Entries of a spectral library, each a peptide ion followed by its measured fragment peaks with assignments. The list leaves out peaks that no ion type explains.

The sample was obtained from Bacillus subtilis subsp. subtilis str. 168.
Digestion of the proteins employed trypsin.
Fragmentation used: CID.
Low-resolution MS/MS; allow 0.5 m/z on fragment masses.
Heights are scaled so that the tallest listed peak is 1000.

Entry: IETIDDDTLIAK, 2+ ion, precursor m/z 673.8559
215.11 / 50 [a2]
218.17 / 21 [y2]
243.09 / 138 [b2]
326.17 / 44 [b3-H2O]
331.30 / 30 [y3]
344.18 / 73 [b3]
439.31 / 64 [b4-H2O]
444.34 / 19 [y4]
457.35 / 27 [b4]
543.76 / 87 [y10-H2O++]
545.48 / 45 [y5]
552.81 / 106 [y10++]
554.28 / 26 [b5-H2O]
572.36 / 28 [b5]
617.41 / 24 [y11++]
660.38 / 63 [y6]
664.94 / 1000 [parent-H2O++]
775.51 / 67 [y7]
776.53 / 18 [y7 isotope]
872.54 / 29 [y8-H2O]
890.53 / 569 [y8]
891.54 / 77 [y8 isotope]
903.32 / 24 [b8]
998.57 / 41 [b9-H2O]
1003.56 / 211 [y9]
1004.58 / 27 [y9 isotope]
1016.58 / 19 [b9]
1086.59 / 23 [y10-H2O]
1104.65 / 694 [y10]
1105.66 / 145 [y10 isotope]
1111.64 / 58 [b10-H2O]
1129.58 / 45 [b10]
1182.64 / 19 [b11-H2O]
1233.80 / 21 [y11]
Certainty: very strong, 99%

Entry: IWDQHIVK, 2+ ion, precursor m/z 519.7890
246.27 / 43 [y2]
272.25 / 158 [a2]
300.15 / 191 [b2]
415.37 / 76 [b3]
463.41 / 468 [y7++]
496.37 / 98 [y4]
497.38 / 41 [y4 isotope]
624.37 / 123 [y5]
680.50 / 81 [b5]
739.47 / 1000 [y6]
740.51 / 242 [y6 isotope]
793.54 / 93 [b6]
892.58 / 158 [b7]
893.68 / 63 [b7 isotope]
925.63 / 188 [y7]
926.66 / 51 [y7 isotope]
Certainty: very strong, 99%

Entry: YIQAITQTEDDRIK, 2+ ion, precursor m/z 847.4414
405.17 / 158 [b3]
416.41 / 119 [y3]
476.26 / 217 [b4]
531.32 / 217 [y4]
589.46 / 99 [b5]
645.51 / 102 [y11++]
646.39 / 205 [y5]
690.36 / 101 [b6]
709.58 / 359 [y12++]
775.52 / 108 [y6]
818.42 / 180 [b7]
819.49 / 120 [b7 isotope]
876.46 / 299 [y7]
877.44 / 94 [y7 isotope]
1004.59 / 165 [y8]
1005.66 / 78 [y8 isotope]
1105.55 / 1000 [y9]
1106.61 / 513 [y9 isotope]
1218.68 / 243 [y10]
1219.78 / 122 [y10 isotope]
1289.69 / 299 [y11]
1290.69 / 122 [y11 isotope]
1417.87 / 87 [y12]
Certainty: very strong, 99%

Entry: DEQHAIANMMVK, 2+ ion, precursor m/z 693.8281
377.34 / 121 [y3]
482.25 / 157 [a4]
508.02 / 657 [y9++]
510.21 / 385 [b4]
553.26 / 148 [a5]
581.24 / 775 [b5]
582.24 / 156 [b5 isotope]
622.35 / 222 [y5]
636.39 / 419 [y11++]
765.38 / 150 [b7]
806.47 / 897 [y7]
807.48 / 302 [y7 isotope]
877.53 / 1000 [y8]
878.52 / 294 [y8 isotope]
1010.54 / 190 [b9]
1014.54 / 610 [y9]
1015.62 / 163 [y9 isotope]
1141.60 / 168 [b10]
1240.66 / 217 [b11]
1241.76 / 152 [b11 isotope]
Certainty: very strong, 99%

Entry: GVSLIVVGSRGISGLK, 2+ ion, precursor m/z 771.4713
339.24 / 156 [b4-H2O]
404.31 / 191 [y4]
452.29 / 216 [b5-H2O]
470.44 / 131 [b5]
537.04 / 195 [y11++]
551.44 / 122 [b6-H2O]
569.54 / 129 [b6]
593.58 / 135 [y12++]
693.77 / 448 [y14++]
713.63 / 215 [y7-NH3]
817.57 / 143 [y8]
874.61 / 1000 [y9]
875.70 / 370 [y9 isotope]
968.71 / 144 [b10]
973.68 / 867 [y10]
974.77 / 364 [y10 isotope]
1054.77 / 167 [y11-H2O]
1072.79 / 909 [y11]
1073.80 / 479 [y11 isotope]
1138.86 / 431 [b12]
1139.88 / 159 [b12 isotope]
1185.93 / 144 [y12]
1225.85 / 120 [b13]
1282.86 / 140 [b14]
1396.06 / 239 [b15]
1397.11 / 155 [b15 isotope]
Certainty: very strong, 99%